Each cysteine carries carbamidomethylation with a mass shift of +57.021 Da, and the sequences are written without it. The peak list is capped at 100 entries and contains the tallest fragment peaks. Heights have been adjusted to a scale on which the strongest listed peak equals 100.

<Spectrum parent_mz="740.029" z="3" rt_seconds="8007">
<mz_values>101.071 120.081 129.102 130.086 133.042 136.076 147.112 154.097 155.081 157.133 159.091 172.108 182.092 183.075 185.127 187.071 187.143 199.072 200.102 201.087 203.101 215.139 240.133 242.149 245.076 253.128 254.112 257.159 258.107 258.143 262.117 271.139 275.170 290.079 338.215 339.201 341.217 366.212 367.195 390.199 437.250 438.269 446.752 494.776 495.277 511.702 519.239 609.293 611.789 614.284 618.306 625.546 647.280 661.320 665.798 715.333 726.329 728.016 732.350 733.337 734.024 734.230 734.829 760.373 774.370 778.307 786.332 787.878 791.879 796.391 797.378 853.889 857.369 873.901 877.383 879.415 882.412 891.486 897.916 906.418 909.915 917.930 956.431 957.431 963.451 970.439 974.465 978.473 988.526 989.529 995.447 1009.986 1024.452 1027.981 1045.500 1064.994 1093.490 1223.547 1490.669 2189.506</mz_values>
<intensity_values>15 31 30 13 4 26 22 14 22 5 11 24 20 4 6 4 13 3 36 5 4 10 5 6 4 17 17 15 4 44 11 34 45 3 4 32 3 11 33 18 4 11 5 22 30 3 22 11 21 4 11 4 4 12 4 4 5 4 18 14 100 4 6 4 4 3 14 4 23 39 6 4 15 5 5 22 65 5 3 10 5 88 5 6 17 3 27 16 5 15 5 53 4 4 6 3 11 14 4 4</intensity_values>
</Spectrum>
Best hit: QAALAGN(deam)DRNIDVFNVEDQK
Match confidence: 90%
Competing matches: QAALAGNDRN(deam)IDVFNVEDQK (5%)
PTMs: deamidation on N7 | Calculated mass: 2217.0662 Da | Share of listed intensity explained: 72% | Backbone bonds with an ion: 15 of 19 | Taxon: Homo sapiens
Fragment annotation, taking the likeliest candidate: 101.07 -> a1, 120.08 -> imm F, 129.10 -> y1-H2O, 130.09 -> y1-NH3, 147.11 -> y1, 157.13 -> AL-CO internal, 172.11 -> a2, 182.09 -> b2-H2O, 183.08 -> b2-NH3, 185.13 -> AL internal, 200.10 -> b2, 242.15 -> LAG internal, 245.08 -> ED internal, 253.13 -> b3-H2O, 254.11 -> b3-NH3, 257.16 -> y2-H2O, 258.14 -> y2-NH3, 262.12 -> FN internal, 271.14 -> b3, 275.17 -> y2, 366.21 -> b4-H2O, 367.20 -> b4-NH3, 390.20 -> y3, 437.25 -> b5-H2O, 519.24 -> y4, 609.29 -> b7-H2O, 611.79 -> b12-H2O^2, 618.31 -> y5, 661.32 -> b13-H2O^2, 715.33 -> y6-NH3, 732.35 -> y6, 734.02 -> precursor-H2O^3, 787.88 -> y13-NH3^2, 791.88 -> b15-H2O^2, 796.39 -> y13^2, 853.89 -> y14^2, 873.90 -> y15-NH3^2, 879.42 -> y7, 882.41 -> y15^2, 906.42 -> b17-NH3^2, 917.93 -> y16^2, 963.45 -> b18-H2O^2, 974.47 -> y17^2, 978.47 -> y8, 995.45 -> b10-NH3, 1009.99 -> y18^2, 1027.98 -> b19-NH3^2, 1045.50 -> y19^2, 1223.55 -> b12-NH3

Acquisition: Organism: Homo sapiens. Experimental condition: material: colorectal tissue, microdissected cells (FFPE); clinical group: normal mucosa. Protease: trypsin. Spectra were acquired by HCD fragmentation.